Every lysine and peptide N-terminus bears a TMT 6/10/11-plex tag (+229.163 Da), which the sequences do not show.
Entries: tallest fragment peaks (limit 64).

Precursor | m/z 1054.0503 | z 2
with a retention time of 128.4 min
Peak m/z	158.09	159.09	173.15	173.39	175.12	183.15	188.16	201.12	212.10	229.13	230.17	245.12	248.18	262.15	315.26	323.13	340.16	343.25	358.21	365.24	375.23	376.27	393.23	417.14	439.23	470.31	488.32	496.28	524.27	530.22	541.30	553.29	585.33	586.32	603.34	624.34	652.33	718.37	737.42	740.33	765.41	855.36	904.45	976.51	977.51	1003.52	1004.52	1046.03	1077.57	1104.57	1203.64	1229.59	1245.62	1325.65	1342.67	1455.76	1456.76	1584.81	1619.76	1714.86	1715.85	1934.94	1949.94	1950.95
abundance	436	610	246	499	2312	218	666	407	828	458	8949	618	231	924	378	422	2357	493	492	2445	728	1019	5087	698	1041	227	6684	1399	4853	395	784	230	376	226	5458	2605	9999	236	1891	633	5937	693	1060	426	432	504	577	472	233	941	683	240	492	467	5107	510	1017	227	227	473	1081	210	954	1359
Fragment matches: 175.12 = y1; 262.15 = y2; 375.23 = y3; 488.32 = y4; 603.34 = y5; 718.37 = y6; 904.45 = y7; 1003.52 = y8; 1245.62 = y10; 1342.67 = y11; 1455.76 = y12; 1714.86 = y14; 393.23 = b1; 524.27 = b2; 652.33 = b3; 765.41 = b4; 976.51 = b6; 1104.57 = b7; 1203.64 = b8; 1619.76 = b11; 158.09 = y1-17; 245.12 = y2-17; 358.21 = y3-17; 470.31 = y4-18; 585.33 = y5-18; 586.32 = y5-17; 1325.65 = y11-17; 365.24 = a1; 496.28 = a2; 624.34 = a3; 737.42 = a4; 201.12 = IS internal; 212.10 = PN internal; 340.16 = PNQ internal; 417.14 = WDD internal; 439.23 = PNQV internal; 530.22 = WDDI internal; 740.33 = PNQVWD internal; 159.09 = W immonium; 230.17 = whole tag; 977.51 = b6 13C; 1004.52 = y8 13C
Suggested sequence: YMQLPNQVWDDIISR 90%
Modified residues: only the fixed ones; Formula: C92[13C]4H148N23[15N]O27S; Monoisotopic mass: 2106.0771 Da; Precursor mass error: +4.2 ppm; Intensity explained: 87%; Bond coverage: 14 of 14; Protein's organism: Drosophila melanogaster; Observed mass: 2106.086 Da; Stretches of unproven order: none

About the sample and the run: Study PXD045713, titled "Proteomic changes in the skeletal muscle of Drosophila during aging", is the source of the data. The biological source of the sample is Drosophila melanogaster. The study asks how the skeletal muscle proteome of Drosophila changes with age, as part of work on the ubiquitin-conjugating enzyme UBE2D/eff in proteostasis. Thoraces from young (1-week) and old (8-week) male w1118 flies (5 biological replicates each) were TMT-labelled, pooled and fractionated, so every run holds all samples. Sample details: run type: fraction series; strain: w1118; material: thorax (skeletal muscle), male; mixed conditions: age 1 week and 8 weeks; fraction: 1. The enzyme used for digestion was trypsin. Instrument: Orbitrap Fusion (fragmentation by HCD).